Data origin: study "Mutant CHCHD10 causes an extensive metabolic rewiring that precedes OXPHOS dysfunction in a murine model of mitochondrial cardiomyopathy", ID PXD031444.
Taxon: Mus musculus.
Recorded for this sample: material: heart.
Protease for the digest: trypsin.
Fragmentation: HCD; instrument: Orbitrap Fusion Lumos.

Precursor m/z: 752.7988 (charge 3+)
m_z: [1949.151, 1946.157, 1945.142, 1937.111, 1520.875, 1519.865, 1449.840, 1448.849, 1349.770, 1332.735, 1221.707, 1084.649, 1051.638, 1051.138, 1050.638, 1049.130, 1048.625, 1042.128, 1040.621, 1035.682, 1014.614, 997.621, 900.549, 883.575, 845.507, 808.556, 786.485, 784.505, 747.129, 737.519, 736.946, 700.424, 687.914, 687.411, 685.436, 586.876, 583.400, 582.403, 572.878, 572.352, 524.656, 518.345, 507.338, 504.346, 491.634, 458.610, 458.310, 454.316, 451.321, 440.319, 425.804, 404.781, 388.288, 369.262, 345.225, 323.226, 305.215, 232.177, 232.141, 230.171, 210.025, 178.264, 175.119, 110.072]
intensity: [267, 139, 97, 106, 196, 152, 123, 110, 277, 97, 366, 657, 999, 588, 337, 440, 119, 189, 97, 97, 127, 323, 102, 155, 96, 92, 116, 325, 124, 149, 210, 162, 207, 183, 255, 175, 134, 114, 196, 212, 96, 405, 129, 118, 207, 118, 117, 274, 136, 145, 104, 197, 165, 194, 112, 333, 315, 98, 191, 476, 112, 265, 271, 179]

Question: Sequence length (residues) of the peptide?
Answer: 15 residues long.

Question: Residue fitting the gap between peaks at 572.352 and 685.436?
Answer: They sit 113.084 apart, and that matches leucine or isoleucine (L/I) (residue mass 113.084).

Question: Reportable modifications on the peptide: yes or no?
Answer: Yes, record a TMTpro tag on the N-terminus and a TMTpro tag on K1.

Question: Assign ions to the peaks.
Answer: 175.12 y1 +R | 232.14 y2 +G | 345.23 y3 +I | 458.31 y4 +L | 572.35 y5 +N | 685.44 y6 +I | 784.51 y7 +V | 883.58 y8 +V | 997.62 y9 +N | 1084.65 y10 +S | 1221.71 y11 +H | 1349.77 y12 +Q | 1448.85 y13 +V | 1519.87 y14 +A | 737.52 b1 +(+304.21)-K(+304.21) | 369.26 b1 2+ | 808.56 b2 +A | 404.78 b2 2+ | 454.32 b3 2+ +V | 1035.68 b4 +Q | 518.35 b4 2+ | 586.88 b5 2+ +H | 687.41 b7 2+ +SN | 736.95 b8 2+ +V | 786.49 b9 2+ +V | 1332.74 y12-NH3 | 747.13 parent-NH3 3+ | 110.07 imm. H | 305.22 intact tag | 687.91 b7 2+ M+1 | 1449.84 y13 M+1 | 1520.88 y14 M+1

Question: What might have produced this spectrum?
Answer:
#1 (+304.21)-K(+304.21)AVQHSNVVINLIGR [very strong, 99%]

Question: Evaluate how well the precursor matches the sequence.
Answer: Referenced to the computed m/z of 752.7980, the error is +1.0 ppm.

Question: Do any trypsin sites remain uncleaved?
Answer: 1 missed: after K1.